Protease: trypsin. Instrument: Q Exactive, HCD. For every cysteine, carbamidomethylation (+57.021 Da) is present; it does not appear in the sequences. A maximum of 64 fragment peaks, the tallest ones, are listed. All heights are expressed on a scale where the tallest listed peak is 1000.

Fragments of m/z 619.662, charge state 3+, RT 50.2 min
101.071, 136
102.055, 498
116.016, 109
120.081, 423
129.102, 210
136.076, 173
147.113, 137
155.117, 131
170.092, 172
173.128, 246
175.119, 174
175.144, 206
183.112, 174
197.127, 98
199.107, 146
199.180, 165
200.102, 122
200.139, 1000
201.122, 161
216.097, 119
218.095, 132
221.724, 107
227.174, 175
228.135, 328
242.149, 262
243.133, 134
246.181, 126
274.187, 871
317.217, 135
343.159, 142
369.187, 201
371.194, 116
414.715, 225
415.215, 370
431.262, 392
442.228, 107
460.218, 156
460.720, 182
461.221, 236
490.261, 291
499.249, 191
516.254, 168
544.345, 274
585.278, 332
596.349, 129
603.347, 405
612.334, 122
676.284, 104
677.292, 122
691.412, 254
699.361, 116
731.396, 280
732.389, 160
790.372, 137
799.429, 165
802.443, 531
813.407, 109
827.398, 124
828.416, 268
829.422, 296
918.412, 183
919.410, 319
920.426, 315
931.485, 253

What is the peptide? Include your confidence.
IQEQISNLEAQITDVR
Confidence: 0.99

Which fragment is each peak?
y1 175.119
y2 274.187
y4 490.261
y5 603.347
y6 731.396
y7 802.443
y8 931.485
b2 242.149
b3 371.194
b4 499.249
b5 612.334
b6 699.361
b7 813.407
internal LEAQ 442.228
imm(Q) 101.071
imm(E) 102.055

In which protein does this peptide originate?
Keratin, type I cytoskeletal 9 (KRT9, P35527), residues 412 to 427.